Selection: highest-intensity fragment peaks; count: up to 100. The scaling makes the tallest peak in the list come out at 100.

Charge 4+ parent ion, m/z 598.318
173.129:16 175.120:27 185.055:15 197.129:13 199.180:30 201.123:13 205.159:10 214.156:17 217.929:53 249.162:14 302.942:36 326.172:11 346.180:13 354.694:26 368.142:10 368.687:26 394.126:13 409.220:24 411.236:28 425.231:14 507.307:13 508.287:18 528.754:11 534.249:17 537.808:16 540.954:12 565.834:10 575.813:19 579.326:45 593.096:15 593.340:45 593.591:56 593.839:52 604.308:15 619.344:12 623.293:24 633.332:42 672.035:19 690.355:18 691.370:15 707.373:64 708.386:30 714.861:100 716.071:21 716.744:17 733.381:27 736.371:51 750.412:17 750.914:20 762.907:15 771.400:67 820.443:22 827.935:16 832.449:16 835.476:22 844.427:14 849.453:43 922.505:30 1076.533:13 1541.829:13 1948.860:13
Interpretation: DNGKHALIIYDDLSKQAVAYR (prob. 0.99)
Intensity explained: 47%
Bond coverage: 13 of 20
Source protein: ATP synthase F(1) complex subunit alpha, mitochondrial (ATP5F1A, P25705)
Neutral mass: 2389.243 Da
Order taken from the database: D1-A6, D12-L13, A19-Y20
Peak identities: 173.13 = int LS-CO, 175.12 = y1, 201.12 = int LS, 368.69 = b7 2+, 394.13 = int YDD, 409.22 = y3, 425.23 = b8 2+, 508.29 = y4, 534.25 = b5-H2O, 575.81 = y10 2+, 579.33 = y5, 623.29 = b6, 633.33 = y11 2+, 690.36 = y6-NH3, 707.37 = y6, 714.86 = y12 2+, 736.37 = b7, 771.40 = y13 2+, 827.94 = y14 2+, 835.48 = y7, 849.45 = b8, 922.51 = y8

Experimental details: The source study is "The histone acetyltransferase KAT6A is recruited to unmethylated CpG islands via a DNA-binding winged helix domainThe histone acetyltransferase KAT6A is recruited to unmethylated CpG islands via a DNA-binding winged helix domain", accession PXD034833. The biological source of the sample is Homo sapiens. Sample details: strain: HEK293; material: cells; extract: FLAG immunoprecipitation. Enzyme used for proteolysis: trypsin. Run on Q Exactive HF, fragmented with HCD.